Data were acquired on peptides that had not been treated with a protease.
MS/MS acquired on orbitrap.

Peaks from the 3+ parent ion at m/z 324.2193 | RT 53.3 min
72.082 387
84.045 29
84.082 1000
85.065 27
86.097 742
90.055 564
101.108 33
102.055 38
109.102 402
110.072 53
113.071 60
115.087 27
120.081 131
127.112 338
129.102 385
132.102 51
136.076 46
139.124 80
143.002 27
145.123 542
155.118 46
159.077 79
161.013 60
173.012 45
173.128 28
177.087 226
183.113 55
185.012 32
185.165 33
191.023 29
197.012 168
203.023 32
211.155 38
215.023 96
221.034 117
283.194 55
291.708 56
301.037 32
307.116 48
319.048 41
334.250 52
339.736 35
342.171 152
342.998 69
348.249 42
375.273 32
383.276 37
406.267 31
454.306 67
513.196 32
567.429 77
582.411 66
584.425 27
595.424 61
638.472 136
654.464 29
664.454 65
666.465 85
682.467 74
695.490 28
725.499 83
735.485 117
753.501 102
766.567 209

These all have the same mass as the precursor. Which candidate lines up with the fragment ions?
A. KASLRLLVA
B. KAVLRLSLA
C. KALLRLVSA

Answer: C
In terms of matched b and y ions, the counts are 1 for A, 1 for B and 6 for C.

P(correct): 98%
Explained peaks: [(72.08, "imm(V)"), (84.08, "imm(K-NH3)"), (86.10, "imm(L/I)"), (90.06, "y1"), (101.11, "a1"), (159.08, "y2-H2O"), (177.09, "y2"), (183.11, "b2-NH3"), (283.19, "b5-NH3++"), (291.71, "b5++"), (339.74, "b6-NH3++"), (348.25, "b6++"), (383.28, "internal LLR"), (582.41, "b5"), (695.49, "b6"), (753.50, "y7-H2O")]